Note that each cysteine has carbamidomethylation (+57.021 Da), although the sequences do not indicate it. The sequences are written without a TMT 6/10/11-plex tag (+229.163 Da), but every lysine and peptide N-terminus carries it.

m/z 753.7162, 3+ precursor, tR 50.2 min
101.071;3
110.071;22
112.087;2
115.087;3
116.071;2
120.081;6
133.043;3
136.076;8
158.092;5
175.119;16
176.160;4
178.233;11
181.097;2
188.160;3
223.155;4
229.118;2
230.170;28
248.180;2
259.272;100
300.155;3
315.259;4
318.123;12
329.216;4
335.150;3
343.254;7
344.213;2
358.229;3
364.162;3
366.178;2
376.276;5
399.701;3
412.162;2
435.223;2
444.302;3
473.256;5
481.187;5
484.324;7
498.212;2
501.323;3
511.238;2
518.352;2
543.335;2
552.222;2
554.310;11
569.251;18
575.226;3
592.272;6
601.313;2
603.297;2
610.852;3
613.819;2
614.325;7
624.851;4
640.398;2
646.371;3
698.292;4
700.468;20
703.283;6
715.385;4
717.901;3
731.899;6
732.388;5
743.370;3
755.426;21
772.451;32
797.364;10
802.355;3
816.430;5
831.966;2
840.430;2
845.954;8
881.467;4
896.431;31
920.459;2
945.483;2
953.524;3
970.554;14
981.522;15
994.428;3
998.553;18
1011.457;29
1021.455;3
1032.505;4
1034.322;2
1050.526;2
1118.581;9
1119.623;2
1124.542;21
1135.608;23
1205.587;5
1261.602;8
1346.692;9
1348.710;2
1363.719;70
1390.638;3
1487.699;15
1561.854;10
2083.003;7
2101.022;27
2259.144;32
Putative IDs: {"LTGRDPEHIDVVEAYCR": "firm"}
Molecular formula: C94[13C]4H156N27[15N]O31S; Calculated mass: 2258.1317 Da; Precursor mass error: -2.2 ppm; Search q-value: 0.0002; Source protein: Aconitate hydratase A (citB, P09339); Protein's organism: Bacillus subtilis; Order taken from the database: none
Peaks accounted for:
ion	m/z
b10	1363.719
precursor	2259.144
b5	772.451
y7	896.431
y8	1011.457
whole tag	230.170
b8	1135.608
Imm-H	110.071
b5-NH3	755.426
y9	1124.542
b7	998.553
y4	569.251
y1	175.119
b7-NH3	981.522
y12	1487.699
a7	970.554
y2-NH3	318.123
b12	1561.854
y6	797.364
b10-NH3	1346.692
b8-NH3	1118.581
b13++	845.954
Imm-Y	136.076
y10	1261.602
b1	343.254
int(PEHID)	592.272
b11++	731.899
y3-NH3	481.187
y1-NH3	158.092
y5	698.292
b4++	329.216
b9++	624.851
b14++	881.467
a1	315.259
b3	501.323
Imm-C(cam)	133.043
y8-NH3	994.428
y2	335.150
b2	444.302
int(VEA)	300.155
y11	1390.638
int(PEH)	364.162
b4-NH3	640.398
int(ID)	229.118
Imm-R-NH3	112.087
y3	498.212
int(HID)	366.178
y4-NH3	552.222

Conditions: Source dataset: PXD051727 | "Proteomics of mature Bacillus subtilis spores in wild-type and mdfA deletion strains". The specimen is from Bacillus subtilis PY79. Recorded for this sample: strain: PY79; material: mature spores; extract: high pH reversed-phase peptide fraction; fraction: 2. Protein digestion was performed with trypsin. Data were collected on Orbitrap Fusion.